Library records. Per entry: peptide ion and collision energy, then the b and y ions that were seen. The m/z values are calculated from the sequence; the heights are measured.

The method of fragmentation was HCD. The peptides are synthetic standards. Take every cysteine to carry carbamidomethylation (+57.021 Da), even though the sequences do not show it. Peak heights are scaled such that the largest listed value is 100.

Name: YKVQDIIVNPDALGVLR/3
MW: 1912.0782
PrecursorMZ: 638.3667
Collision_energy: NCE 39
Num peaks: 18
175.119 69 y1
288.203 10 y2
292.166 14 b2
387.271 7 y3
391.234 9 b3
420.751 13 y8++
444.293 76 y4
519.293 6 b4
557.377 42 y5
628.414 100 y6
634.320 25 b5
743.441 43 y7
747.404 34 b6
840.494 79 y8
860.488 20 b7
954.537 19 y9
959.556 9 b8
1053.605 9 y10

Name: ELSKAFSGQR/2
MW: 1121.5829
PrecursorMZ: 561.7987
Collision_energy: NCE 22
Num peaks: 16
175.119 11 y1
243.134 12 b2
330.166 8 b3
360.199 14 y3
397.219 18 y7++
440.735 94 y8++
447.231 19 y4
458.261 12 b4
497.277 42 y9++
529.298 15 b5
594.299 65 y5
665.337 100 y6
676.366 10 b6
793.432 16 y7
880.464 31 y8
948.479 10 b9

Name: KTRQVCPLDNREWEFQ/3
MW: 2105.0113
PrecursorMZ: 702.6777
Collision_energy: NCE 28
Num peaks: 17
147.076 62 y1
294.145 35 y2
387.208 14 b6++
435.734 6 b7++
492.276 9 b8++
549.790 5 b9++
667.312 5 y10++
684.862 4 b11++
749.383 9 b12++
842.423 19 b13++
906.944 100 b14++
980.478 47 b15++
989.465 7 y15++
1008.453 3 y7
1098.572 6 b9
1123.480 6 y8
1333.617 4 y10

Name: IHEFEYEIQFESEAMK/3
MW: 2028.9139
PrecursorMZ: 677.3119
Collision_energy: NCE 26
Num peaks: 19
147.113 6 y1
251.150 5 b2
278.153 3 y2
349.190 6 y3
380.193 6 b3
474.709 12 b7++
485.221 4 y8++
531.251 5 b8++
541.763 7 y9++
565.265 18 y5
656.304 26 b5
694.308 37 y6
819.367 32 b6
841.376 86 y7
948.410 100 b7
969.435 42 y8
1061.494 20 b8
1082.519 12 y9
1189.552 5 b9

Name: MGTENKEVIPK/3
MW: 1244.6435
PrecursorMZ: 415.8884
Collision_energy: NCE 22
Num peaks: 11
147.113 2 y1
189.069 3 b2
244.166 19 y2
357.250 3 y3
395.674 1 b7++
414.253 6 y7++
456.318 3 y4
478.774 2 y8++
529.298 13 y9++
557.809 100 y10++
889.408 1 b8

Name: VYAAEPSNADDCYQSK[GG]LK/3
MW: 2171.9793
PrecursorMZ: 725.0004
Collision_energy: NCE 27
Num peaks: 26
147.113 3 y1
260.197 4 y2
263.139 24 b2
334.176 13 b3
405.213 4 b4
502.335 3 y3
534.256 4 b5
578.277 1 y8++
589.367 9 y4
671.309 1 y10++
717.425 7 y5
728.330 3 y11++
771.846 3 y12++
820.373 100 y13++
880.489 5 y6
884.894 8 y14++
920.413 9 y15++
955.931 22 y16++
1037.463 5 y17++
1040.519 7 y7
1155.546 7 y8
1270.573 8 y9
1341.610 5 y10
1455.653 2 y11
1542.685 1 y12
1639.738 3 y13

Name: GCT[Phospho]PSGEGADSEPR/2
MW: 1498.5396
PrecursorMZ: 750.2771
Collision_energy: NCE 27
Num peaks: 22
175.119 2 y1
218.059 28 b2
272.172 36 y2
399.073 43 b3
401.214 5 y3
488.246 11 y4
551.244 29 y11++
583.158 4 b5
603.273 14 y5
641.751 9 y12++
674.310 10 y6
721.766 3 y13++
731.332 44 y7
769.222 4 b7
860.374 12 y8
897.281 2 b9
917.396 30 y9
1004.428 13 y10
1012.308 6 b10
1101.481 100 y11
1228.382 4 b12
1282.495 4 y12